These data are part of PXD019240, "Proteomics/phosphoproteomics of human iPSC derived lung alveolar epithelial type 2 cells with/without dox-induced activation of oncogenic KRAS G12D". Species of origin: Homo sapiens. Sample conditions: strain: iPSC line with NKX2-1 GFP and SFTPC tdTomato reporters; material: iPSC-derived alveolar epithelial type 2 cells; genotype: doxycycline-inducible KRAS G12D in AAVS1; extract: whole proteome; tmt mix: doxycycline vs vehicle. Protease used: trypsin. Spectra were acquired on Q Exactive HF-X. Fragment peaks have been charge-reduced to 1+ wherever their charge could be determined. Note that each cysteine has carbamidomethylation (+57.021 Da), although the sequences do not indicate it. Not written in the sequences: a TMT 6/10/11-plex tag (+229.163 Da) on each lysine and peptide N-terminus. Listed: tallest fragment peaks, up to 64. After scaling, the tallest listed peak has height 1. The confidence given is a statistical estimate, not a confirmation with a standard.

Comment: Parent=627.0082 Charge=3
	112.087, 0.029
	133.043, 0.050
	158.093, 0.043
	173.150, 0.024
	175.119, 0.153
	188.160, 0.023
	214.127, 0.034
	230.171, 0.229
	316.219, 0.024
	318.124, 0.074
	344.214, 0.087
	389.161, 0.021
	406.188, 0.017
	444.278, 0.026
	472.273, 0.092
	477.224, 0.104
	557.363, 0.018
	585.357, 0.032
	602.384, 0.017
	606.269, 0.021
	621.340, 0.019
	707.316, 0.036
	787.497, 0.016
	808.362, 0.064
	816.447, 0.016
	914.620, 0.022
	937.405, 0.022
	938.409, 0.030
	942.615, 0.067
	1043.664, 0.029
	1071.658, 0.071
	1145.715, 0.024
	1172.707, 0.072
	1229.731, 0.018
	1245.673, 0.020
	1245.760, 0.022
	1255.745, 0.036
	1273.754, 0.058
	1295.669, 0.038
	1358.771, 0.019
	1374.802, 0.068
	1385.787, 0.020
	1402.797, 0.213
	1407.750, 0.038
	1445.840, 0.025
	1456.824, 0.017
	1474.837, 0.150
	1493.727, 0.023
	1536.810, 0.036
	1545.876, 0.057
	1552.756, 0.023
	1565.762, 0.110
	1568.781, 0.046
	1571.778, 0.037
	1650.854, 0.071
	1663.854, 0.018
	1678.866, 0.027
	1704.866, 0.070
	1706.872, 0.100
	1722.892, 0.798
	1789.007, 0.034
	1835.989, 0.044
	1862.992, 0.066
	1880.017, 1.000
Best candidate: NQLKETTEAACR
Probability: 0.99
Calculated monoisotopic mass: 1878.0035 Da
Error: -0.4 ppm
Share of listed intensity explained: 38%
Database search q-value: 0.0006
From protein: Glutathione S-transferase kappa 1 (GSTK1, Q9Y2Q3)
Protein positions: 166-177
Neutral mass: 1878.003 Da
Identified fragments:
intact tag: 230.171
b8: 1402.797
y1: 175.119
y4: 477.224
b2: 472.273
b1: 344.214
y2-NH3: 318.124
b6: 1172.707
b5: 1071.658
a8: 1374.802
b4: 942.615
y7: 808.362
b7: 1273.754
imm. C(cam): 133.043
y1-NH3: 158.093
y10: 1407.750
y6: 707.316
b7-H2O: 1255.745
b3: 585.357
imm. R-NH3: 112.087
a5: 1043.664
a2: 444.278
a1: 316.219
y8: 937.405
a7: 1245.760
a4: 914.620
y3-NH3: 389.161
y5: 606.269
p-NH3^3: 621.340
a3: 557.363
y3: 406.188